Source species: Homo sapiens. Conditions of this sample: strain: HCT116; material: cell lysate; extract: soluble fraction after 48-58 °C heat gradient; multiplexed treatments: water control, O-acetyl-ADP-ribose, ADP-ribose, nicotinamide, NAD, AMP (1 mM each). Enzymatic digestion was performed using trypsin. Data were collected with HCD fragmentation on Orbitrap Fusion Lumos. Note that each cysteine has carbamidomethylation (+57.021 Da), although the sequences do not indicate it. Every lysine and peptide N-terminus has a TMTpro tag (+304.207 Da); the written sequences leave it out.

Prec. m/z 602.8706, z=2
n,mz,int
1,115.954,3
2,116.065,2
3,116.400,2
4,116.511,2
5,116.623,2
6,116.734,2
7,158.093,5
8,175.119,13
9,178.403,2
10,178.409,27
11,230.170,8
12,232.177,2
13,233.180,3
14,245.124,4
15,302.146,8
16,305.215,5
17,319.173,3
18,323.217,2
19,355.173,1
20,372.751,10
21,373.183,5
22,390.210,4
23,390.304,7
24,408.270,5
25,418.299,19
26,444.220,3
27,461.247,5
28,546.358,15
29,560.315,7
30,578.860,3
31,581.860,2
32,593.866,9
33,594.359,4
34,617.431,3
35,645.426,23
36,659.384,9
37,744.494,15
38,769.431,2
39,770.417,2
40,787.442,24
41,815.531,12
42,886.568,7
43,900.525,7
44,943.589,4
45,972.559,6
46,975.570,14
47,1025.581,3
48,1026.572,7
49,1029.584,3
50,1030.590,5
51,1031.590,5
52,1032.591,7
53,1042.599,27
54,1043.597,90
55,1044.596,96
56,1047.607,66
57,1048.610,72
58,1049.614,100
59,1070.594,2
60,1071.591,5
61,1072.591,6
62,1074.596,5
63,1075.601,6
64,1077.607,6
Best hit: LQVVAAGSR
Estimated probability: 0.99
Close rivals: none in contention
Chemical formula: C46[13C]7H94N14[15N]2O15; Theoretical neutral mass: 1203.7260 Da; Explained intensity: 26%; Cleavages seen: 8 of 8; Measured neutral mass: 1203.727 Da; Order not fixed by the main ion series: none
Peaks accounted for:
mz,ion
175.119,y1
319.173,y3
390.210,y4
461.247,y5
560.315,y6
659.384,y7
787.442,y8
418.299,b1
546.358,b2
645.426,b3
744.494,b4
815.531,b5
886.568,b6
943.589,b7
158.093,y1-NH3
245.124,y2-NH3
302.146,y3-NH3
373.183,y4-NH3
444.220,y5-NH3
769.431,y8-H2O
770.417,y8-NH3
390.304,a1
617.431,a3
593.866,precursor-H2O^2
594.359,precursor-NH3^2
305.215,intact tag